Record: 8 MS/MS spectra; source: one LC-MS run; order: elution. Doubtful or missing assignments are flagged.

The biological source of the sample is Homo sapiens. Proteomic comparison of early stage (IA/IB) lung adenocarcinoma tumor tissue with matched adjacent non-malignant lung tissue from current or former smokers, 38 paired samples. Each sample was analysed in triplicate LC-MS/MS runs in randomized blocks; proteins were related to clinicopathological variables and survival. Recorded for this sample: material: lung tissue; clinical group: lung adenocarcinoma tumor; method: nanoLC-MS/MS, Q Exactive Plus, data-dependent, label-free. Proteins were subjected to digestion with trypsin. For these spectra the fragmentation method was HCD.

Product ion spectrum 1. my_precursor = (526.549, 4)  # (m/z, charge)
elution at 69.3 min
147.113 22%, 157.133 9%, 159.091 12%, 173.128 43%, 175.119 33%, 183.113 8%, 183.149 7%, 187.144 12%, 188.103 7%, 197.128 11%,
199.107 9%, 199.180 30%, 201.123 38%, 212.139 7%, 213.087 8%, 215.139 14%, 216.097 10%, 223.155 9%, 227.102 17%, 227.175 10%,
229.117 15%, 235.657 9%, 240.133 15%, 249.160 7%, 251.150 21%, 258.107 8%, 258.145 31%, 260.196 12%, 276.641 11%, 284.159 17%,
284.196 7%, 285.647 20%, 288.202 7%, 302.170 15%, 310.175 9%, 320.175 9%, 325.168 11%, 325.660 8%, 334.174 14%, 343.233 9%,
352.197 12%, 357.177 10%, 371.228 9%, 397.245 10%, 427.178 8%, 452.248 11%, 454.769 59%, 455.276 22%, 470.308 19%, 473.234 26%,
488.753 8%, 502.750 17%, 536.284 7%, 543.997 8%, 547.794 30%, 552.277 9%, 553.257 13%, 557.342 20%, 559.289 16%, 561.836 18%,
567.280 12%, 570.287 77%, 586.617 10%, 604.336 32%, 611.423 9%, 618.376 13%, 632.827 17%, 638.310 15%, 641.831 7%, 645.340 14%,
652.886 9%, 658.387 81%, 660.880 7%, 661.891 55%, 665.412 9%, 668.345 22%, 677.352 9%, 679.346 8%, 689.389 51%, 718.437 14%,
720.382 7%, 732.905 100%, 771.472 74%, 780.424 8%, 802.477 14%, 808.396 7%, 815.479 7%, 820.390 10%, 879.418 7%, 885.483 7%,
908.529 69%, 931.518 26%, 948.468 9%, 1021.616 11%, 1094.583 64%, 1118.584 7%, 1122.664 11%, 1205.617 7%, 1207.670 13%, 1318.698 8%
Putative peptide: NTKEPPLSLTIHLTSPVVR via the M+1 peak (90%)
Organism: Homo sapiens
Assigned peaks: 175.12 y1+, 470.31 y4+, 235.66 y4++, 557.34 y5+, 658.39 y6+, 771.47 y7+, 908.53 y8+, 454.77 y8++, 1021.62 y9+, 1122.66 y10+, 561.84 y10++, 618.38 y11++, 661.89 y12++, 718.44 y13++, 544.00 y15+++, 216.10 b2+, 473.23 b4+, 570.29 b5+, 285.65 b5++, 334.17 b6++, 780.42 b7+, 652.89 y12-H2O++, 552.28 b5-H2O+, 553.26 b5-NH3+, 276.64 b5-H2O++, 325.17 b6-H2O++, 325.66 b6-NH3++, 188.10 a2+, 284.16 internal SPV, 302.17 internal SLT, 352.20 internal TIH, 452.25 internal KEPP

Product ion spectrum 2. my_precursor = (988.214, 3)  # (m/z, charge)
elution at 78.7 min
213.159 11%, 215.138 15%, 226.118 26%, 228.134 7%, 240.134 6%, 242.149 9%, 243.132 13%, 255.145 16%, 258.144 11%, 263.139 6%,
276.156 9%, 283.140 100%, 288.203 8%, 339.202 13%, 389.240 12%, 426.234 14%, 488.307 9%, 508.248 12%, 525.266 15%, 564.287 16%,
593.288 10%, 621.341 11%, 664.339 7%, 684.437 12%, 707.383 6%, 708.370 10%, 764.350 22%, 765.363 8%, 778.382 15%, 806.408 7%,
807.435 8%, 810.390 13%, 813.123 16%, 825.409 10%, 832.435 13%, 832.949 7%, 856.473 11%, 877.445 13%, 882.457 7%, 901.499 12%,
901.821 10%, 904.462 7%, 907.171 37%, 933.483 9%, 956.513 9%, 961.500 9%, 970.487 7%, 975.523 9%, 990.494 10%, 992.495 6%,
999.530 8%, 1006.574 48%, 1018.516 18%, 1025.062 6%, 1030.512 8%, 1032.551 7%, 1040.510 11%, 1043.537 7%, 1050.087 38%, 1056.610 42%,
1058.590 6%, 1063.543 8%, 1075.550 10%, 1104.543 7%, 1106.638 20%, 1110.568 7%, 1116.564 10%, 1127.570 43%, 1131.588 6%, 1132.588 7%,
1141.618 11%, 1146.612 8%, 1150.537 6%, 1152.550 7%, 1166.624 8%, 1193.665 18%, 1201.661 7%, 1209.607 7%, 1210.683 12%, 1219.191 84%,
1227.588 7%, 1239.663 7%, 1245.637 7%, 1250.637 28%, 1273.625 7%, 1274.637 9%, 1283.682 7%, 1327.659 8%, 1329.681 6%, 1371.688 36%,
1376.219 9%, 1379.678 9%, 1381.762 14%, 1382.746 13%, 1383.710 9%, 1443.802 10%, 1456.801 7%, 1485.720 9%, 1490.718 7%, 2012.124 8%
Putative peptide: LEPGQPQLSPGISTIHLHPQFPVVIEK via the M+1 peak (90%)
Organism: Homo sapiens
Assigned peaks: 276.16 y2+, 389.24 y3+, 488.31 y4+, 684.44 y6+, 1056.61 y9+, 1193.67 y10+, 1443.80 y12+, 2012.12 y18+, 1006.57 y18++, 1050.09 y19++, 1106.64 y20++, 1219.19 y22++, 907.17 y25+++, 243.13 b2+, 525.27 b5+, 258.14 y2-H2O+, 1210.68 y22-NH3++, 508.25 b5-NH3+, 933.48 b9-NH3+, 1030.51 b10-NH3+, 215.14 a2+, 283.14 internal PGQ, 339.20 internal PQL, 426.23 internal PQLS

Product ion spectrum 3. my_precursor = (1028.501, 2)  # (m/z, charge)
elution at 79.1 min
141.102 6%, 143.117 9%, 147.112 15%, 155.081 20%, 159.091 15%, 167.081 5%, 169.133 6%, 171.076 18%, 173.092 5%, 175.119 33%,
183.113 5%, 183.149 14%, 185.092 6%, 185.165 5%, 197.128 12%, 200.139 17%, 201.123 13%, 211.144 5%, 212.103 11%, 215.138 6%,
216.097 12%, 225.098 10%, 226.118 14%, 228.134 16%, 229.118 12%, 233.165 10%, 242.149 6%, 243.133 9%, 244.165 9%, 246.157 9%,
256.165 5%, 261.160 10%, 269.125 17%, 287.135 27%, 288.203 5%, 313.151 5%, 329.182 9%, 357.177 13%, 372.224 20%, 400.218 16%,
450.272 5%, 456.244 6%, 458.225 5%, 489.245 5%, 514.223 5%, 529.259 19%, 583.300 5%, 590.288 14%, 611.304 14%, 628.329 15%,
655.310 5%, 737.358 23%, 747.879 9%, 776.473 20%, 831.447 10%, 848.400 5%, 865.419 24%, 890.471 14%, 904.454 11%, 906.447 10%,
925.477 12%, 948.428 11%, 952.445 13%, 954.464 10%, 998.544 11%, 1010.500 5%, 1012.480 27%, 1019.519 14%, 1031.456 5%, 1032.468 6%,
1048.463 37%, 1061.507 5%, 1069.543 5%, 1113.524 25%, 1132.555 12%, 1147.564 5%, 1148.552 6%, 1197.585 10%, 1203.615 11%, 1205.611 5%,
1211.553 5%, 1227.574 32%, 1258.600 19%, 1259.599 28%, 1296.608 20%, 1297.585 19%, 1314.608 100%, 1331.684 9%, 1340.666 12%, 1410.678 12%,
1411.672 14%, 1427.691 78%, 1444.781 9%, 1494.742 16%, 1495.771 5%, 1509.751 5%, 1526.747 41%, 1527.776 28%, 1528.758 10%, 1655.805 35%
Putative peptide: ATNIEVLSNTFQFTNEAR via the M+1 peak (90%)
Organism: Homo sapiens
Assigned peaks: 175.12 y1+, 246.16 y2+, 489.25 y4+, 590.29 y5+, 737.36 y6+, 865.42 y7+, 1012.48 y8+, 1113.52 y9+, 1227.57 y10+, 1314.61 y11+, 1427.69 y12+, 1526.75 y13+, 1655.81 y14+, 173.09 b2+, 287.14 b3+, 400.22 b4+, 529.26 b5+, 628.33 b6+, 848.40 y7-NH3+, 1296.61 y11-H2O+, 1297.59 y11-NH3+, 1410.68 y12-NH3+, 1509.75 y13-NH3+, 155.08 b2-H2O+, 269.13 b3-H2O+, 611.30 b6-NH3+, 372.22 a4+, 183.11 internal LS-H2O, 200.14 internal NI-CO, 201.12 internal LS, 215.14 internal IE-CO, 216.10 internal TN, 228.13 internal NI, 229.12 internal EV, 243.13 internal IE, 329.18 internal TNI, 357.18 internal NIE, 456.24 internal NIEV, 458.23 internal TNIE, 1411.67 y12-NH3+ iso1

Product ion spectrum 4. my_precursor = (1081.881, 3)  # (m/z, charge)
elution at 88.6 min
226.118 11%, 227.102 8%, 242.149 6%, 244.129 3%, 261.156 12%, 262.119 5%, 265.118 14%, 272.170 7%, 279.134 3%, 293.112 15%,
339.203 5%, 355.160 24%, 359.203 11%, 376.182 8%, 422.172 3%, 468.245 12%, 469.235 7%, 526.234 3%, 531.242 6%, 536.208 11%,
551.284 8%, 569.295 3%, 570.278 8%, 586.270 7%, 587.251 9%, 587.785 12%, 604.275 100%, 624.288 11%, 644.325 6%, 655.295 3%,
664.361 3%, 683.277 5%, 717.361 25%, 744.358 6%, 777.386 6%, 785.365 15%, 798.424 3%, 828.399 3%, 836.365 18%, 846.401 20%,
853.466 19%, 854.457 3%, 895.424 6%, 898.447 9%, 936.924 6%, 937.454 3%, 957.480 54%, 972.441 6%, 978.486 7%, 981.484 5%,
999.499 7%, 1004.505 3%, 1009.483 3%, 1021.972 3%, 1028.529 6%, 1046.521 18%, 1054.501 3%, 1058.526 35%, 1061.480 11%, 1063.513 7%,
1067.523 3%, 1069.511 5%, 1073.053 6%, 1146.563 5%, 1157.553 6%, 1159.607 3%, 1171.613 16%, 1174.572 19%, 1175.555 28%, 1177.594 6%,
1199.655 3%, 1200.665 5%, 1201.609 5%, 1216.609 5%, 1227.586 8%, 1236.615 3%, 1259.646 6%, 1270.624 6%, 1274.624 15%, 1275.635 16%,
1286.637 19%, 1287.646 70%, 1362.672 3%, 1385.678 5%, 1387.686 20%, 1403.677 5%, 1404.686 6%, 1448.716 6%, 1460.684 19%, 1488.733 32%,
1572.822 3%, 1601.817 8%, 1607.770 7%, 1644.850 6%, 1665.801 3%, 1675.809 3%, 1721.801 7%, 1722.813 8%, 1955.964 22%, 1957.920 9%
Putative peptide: MQHLNPDPQLIPEQITTDITPEC[+57.0215]LVSPR via the M+1 peak (90%)
Organism: Homo sapiens
Assigned peaks: 272.17 y2+, 359.20 y3+, 957.48 y8+, 1058.53 y9+, 1171.61 y10+, 1286.64 y11+, 1387.69 y12+, 1488.73 y13+, 1601.82 y14+, 1955.96 y17+, 978.49 y17++, 624.29 b5+, 836.37 b7+, 1061.48 b9+, 531.24 b9++, 1174.57 b10+, 587.79 b10++, 1287.65 b11+, 644.33 b11++, 1270.62 b11-NH3+, 1146.56 a10+, 1259.65 a11+, 339.20 internal PQL, 355.16 internal PEQ, 468.25 internal IPEQ, 551.28 internal PDPQL, 569.30 internal PEQIT, 664.36 internal PDPQLI

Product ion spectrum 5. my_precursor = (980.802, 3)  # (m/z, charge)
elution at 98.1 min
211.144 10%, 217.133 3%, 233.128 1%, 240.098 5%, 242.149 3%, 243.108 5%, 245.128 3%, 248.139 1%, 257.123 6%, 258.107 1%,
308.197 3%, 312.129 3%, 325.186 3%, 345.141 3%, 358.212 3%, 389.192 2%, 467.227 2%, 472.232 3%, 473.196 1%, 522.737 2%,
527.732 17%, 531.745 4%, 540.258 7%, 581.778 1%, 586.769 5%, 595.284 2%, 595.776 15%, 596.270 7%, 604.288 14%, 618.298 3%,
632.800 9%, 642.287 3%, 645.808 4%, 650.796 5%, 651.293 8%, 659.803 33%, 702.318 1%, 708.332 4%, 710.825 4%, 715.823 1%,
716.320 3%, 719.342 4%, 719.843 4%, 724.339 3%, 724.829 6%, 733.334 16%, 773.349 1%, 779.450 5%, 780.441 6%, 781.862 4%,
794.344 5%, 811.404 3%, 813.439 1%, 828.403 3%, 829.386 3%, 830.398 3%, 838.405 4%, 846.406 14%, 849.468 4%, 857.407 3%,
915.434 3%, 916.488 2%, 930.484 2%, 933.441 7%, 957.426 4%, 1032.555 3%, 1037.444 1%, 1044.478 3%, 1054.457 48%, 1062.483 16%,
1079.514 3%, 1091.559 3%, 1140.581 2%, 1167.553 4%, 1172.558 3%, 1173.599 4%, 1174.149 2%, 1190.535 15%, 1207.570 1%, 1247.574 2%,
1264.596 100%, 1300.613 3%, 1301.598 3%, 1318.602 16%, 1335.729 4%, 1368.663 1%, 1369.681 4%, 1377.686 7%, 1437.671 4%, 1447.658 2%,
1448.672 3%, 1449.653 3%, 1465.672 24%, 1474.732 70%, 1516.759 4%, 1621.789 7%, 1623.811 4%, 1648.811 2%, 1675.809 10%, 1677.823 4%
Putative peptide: PGPHTQDLSEQQFPIPLPYC[+57.0215]WLC[+57.0215]R via the M+1 peak (90%)
Organism: Homo sapiens
Assigned peaks: 794.34 y5+, 1054.46 y7+, 527.73 y7++, 1264.60 y9+, 632.80 y9++, 1377.69 y10+, 1474.73 y11+, 1621.79 y12+, 811.40 y12++, 389.19 b4+, 618.30 b6+, 846.41 b8+, 933.44 b9+, 467.23 b9++, 1062.48 b10+, 531.75 b10++, 1190.54 b11+, 595.78 b11++, 1318.60 b12+, 659.80 b12++, 1465.67 b13+, 781.86 b14++, 1675.81 b15+, 838.41 b15++, 1247.57 y9-NH3+, 472.23 b5-H2O+, 828.40 b8-H2O+, 829.39 b8-NH3+, 915.43 b9-H2O+, 1044.48 b10-H2O+, 522.74 b10-H2O++, 586.77 b11-H2O++, 650.80 b12-H2O++, 651.29 b12-NH3++, 1447.66 b13-H2O+, 724.34 b13-H2O++, 724.83 b13-NH3++, 773.35 b14-NH3++, 1437.67 a13+, 211.14 internal PI, 217.13 internal FP-CO, 240.10 internal EQ-H2O, 245.13 internal FP, 257.12 internal QQ, 258.11 internal EQ, 308.20 internal PIP, 345.14 internal TQD, 358.21 internal FPI, 473.20 internal SEQQ, 1448.67 b13-H2O+ iso1

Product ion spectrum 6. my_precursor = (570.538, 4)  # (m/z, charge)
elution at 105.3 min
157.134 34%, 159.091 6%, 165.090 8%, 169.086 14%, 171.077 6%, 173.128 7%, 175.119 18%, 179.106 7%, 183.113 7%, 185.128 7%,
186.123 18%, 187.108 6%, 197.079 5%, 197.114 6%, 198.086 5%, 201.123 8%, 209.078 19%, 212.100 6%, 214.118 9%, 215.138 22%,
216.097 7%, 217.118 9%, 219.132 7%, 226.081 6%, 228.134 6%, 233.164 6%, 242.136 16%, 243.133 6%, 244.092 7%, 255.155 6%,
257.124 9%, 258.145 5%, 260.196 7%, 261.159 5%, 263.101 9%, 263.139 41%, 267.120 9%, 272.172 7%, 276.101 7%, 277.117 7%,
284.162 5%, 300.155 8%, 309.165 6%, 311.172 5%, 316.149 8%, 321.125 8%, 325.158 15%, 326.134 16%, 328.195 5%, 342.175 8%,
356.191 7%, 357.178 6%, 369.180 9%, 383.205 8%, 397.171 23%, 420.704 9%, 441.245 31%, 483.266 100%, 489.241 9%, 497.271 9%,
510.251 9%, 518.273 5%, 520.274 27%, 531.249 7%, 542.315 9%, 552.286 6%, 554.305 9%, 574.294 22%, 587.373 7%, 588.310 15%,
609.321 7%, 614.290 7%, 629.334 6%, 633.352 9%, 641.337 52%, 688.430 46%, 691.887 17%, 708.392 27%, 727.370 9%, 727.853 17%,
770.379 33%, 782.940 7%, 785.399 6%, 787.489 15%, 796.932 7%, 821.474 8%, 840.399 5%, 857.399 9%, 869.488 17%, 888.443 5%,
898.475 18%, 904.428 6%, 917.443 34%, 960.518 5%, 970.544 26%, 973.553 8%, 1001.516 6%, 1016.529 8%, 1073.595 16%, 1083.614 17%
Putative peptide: ALGSAIEYTIENVFESAPNPR via the M+1 peak (80%); ALGSAIEYTIEN[+0.9840]VFESAPNPR (10%)
Either deamidation, or the instrument picked a heavier isotope.
Organism: Homo sapiens
Assigned peaks (first sequence): 175.12 y1+, 272.17 y2+, 483.27 y4+, 242.14 y4++, 554.31 y5+, 641.34 y6+, 770.38 y7+, 917.44 y8+, 185.13 b2+, 311.17 b4-H2O+, 888.44 b9-H2O+, 157.13 a2+, 198.09 internal GSA-H2O, 216.10 internal GSA, 258.15 internal LGS, 357.18 internal IEN

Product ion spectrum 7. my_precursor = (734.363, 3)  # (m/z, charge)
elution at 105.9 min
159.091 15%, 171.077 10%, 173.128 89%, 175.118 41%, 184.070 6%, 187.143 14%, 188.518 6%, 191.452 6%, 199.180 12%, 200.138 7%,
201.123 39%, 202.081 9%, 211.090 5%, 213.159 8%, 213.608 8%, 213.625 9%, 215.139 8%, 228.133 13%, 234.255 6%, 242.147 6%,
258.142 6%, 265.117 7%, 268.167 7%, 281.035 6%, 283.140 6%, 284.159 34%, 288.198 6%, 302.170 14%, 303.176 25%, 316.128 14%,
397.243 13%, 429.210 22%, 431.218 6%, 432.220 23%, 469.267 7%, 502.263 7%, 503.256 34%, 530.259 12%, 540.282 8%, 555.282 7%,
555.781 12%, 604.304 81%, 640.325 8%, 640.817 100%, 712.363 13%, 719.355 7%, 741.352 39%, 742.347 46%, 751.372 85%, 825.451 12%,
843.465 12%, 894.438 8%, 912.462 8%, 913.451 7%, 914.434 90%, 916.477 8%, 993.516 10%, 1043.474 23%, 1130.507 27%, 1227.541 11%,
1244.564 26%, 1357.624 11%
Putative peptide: TVTIWEIINSEYFTAEQR via the M+1 peak (75%); TVTIWEIIN[+0.9840]SEYFTAEQR (15%)
Either deamidation, or the instrument picked a heavier isotope.
Organism: Homo sapiens
Assigned peaks (first sequence): 175.12 y1+, 303.18 y2+, 432.22 y3+, 503.26 y4+, 604.30 y5+, 751.37 y6+, 914.43 y7+, 1043.47 y8+, 1130.51 y9+, 1244.56 y10+, 1357.62 y11+, 201.12 b2+, 302.17 b3+, 843.47 b7+, 284.16 b3-H2O+, 397.24 b4-H2O+, 712.36 b6-H2O+, 825.45 b7-H2O+, 173.13 a2+, 184.07 internal NS-H2O, 187.14 internal TI-CO, 200.14 internal IN-CO, 202.08 internal NS, 215.14 internal TI, 228.13 internal IN, 316.13 internal WE, 429.21 internal IWE, 530.26 internal TIWE, 159.09 imm(W)

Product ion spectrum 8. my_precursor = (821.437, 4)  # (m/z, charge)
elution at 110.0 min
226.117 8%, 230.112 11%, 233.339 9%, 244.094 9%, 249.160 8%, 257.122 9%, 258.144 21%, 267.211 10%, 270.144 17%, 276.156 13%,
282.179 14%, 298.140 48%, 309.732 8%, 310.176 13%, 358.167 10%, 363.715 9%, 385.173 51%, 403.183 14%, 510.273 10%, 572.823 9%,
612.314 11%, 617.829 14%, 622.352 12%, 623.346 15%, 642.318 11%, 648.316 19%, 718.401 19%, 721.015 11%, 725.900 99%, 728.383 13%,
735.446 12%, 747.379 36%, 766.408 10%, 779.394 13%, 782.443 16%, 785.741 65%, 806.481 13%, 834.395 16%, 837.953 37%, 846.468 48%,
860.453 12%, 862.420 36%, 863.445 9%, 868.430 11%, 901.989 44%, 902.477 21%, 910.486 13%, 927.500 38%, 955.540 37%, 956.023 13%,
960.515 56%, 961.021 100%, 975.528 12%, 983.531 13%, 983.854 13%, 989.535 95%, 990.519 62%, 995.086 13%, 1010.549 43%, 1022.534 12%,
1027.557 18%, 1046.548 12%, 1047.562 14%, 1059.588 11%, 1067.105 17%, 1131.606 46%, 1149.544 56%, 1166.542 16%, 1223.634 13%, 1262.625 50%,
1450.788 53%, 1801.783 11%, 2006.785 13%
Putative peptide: DSLSVNEFKELVTQQLPHLLKDVGSLDEK via the M+1 peak (90%)
Organism: Homo sapiens
Assigned peaks: 276.16 y2+, 648.32 y6+, 747.38 y7+, 862.42 y8+, 990.52 y9+, 1450.79 y13+, 725.90 y13++, 782.44 y14++, 846.47 y15++, 910.49 y16++, 961.02 y17++, 1010.55 y18++, 1067.11 y19++, 1131.61 y20++, 927.50 y24+++, 960.52 y25+++, 989.54 y26+++, 403.18 b4+, 1149.54 b10+, 1262.63 b11+, 258.14 y2-H2O+, 837.95 y15-NH3++, 901.99 y16-NH3++, 298.14 b3-H2O+, 385.17 b4-H2O+, 230.11 internal TQ, 244.09 internal NE, 257.12 internal QQ